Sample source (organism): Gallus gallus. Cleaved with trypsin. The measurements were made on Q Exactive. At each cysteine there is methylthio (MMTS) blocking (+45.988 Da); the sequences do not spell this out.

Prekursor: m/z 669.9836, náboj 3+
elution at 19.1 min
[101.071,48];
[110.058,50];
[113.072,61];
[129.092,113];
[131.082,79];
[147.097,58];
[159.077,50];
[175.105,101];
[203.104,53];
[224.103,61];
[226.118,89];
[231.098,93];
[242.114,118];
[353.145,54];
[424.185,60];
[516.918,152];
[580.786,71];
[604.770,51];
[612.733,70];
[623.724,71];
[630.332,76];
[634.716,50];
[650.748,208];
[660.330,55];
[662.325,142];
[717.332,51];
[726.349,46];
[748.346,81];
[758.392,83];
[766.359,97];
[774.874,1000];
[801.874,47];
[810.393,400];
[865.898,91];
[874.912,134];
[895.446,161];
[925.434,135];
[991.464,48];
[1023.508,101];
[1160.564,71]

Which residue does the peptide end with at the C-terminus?
Arginine (R)

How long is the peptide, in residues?
Length: 17 residues.

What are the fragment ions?
101.071 (imm Q); 131.082 (a(2)); 159.077 (b(2)); 203.104 (TT internal); 226.118 (PQ internal); 231.098 (TE internal); 242.114 (b(3)-H2O); 580.786 (y(9)^2); 630.332 (y(5)); 662.325 (y(10)^2); 726.349 (y(11)^2); 758.392 (y(6)); 766.359 (y(12)-NH3^2); 774.874 (y(12)^2); 801.874 (y(13)-NH3^2); 810.393 (y(13)^2); 865.898 (y(14)-H2O^2); 874.912 (y(14)^2); 895.446 (y(7)); 925.434 (y(15)^2); 1023.508 (y(8)); 1160.564 (y(9))

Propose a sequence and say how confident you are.
1) GTTEAPQYHQHQAQQQR 0.99

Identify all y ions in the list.
y5, y6, y7, y8, y9, y10, y11, y12, y13, y14 and y15.

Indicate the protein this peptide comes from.
TBC1 domain family member 5 (TBC1D5, A0A8V0X5W4), residues 531 to 547.

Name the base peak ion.
The ion at m/z 774.874 is y(12)^2, corresponding to the last 12 residues (PQYHQHQAQQQR), charge 2+.

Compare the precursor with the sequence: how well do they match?
m/z (calc) = 669.9842; error = -0.9 ppm.